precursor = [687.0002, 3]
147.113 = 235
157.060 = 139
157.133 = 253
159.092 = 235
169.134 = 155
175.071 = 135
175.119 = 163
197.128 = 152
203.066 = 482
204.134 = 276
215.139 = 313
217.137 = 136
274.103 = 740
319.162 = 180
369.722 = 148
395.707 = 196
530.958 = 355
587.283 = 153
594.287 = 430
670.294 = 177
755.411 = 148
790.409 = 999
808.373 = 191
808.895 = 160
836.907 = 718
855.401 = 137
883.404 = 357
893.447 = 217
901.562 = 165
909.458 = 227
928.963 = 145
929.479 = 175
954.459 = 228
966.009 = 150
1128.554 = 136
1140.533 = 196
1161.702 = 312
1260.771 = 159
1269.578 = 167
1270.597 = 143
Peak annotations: 790.409 -> y7 | 274.103 -> b3 | 836.907 -> y14++ | 203.066 -> b2 | 594.287 -> y5 | 204.134 -> y2 | 147.113 -> y1 | 159.092 -> imm. W | 954.459 -> b9 | 893.447 -> y15++ | 1140.533 -> b10 | 395.707 -> y7++ | 319.162 -> y3 | 1269.578 -> b11 | 169.134 -> int. PV-CO | 587.283 -> int. PVFQD | 197.128 -> int. PV | 928.963 -> y16++ | 175.071 -> a2
Leading candidate: SDAIGPREQWEPVFQDGK [secure]
Chemical formula: C91H135N25O30
Precursor mass error: -0.9 ppm
Intensity explained: 59%
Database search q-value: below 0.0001
Source protein: Protein FRG1 (Frg1, P97376)
Location: 129-146
Neutral mass: 2057.979 Da
Stretches of unproven order: S1-D2, G5-Q9, P12-V13, F14-Q15

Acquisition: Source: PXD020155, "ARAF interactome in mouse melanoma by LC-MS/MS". Taxon: Mus musculus. enzyme=trypsin. The measurements used Q Exactive HF-X as the mass spectrometer and HCD for fragmentation.